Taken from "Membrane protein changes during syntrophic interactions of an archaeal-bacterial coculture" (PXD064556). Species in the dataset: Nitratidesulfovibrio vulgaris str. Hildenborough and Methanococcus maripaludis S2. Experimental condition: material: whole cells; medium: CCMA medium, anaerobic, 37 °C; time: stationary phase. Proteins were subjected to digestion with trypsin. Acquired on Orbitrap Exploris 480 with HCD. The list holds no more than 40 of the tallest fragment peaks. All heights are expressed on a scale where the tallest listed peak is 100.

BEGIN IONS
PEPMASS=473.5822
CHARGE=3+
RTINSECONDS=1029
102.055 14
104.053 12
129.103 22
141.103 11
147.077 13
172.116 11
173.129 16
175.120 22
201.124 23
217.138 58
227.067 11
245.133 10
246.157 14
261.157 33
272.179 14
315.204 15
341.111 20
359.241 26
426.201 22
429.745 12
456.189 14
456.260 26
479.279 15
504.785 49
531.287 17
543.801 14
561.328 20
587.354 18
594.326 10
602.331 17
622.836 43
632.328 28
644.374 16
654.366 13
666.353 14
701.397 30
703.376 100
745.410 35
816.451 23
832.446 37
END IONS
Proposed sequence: SSGTEVIADEVRR
Match confidence: 99%
Modifications: none
Observed mass: 1417.725 Da
Order not shown by the fragments: I7-R12
Fragment assignments: E immonium at 102.055 | a2 at 147.077 | y1 at 175.120 | y7^2+ at 429.745 | y8^2+ at 479.279 | y9^2+ at 543.801 | y10^2+ at 594.326 | y11^2+ at 622.836 | y12^2+ at 666.353
Probably mixed in: LSLTDTPAK (2+, m/z 473.27): b2 at 201.124 | y3 at 315.204 | y6 at 632.328 | y7 at 745.410 | y8 at 832.446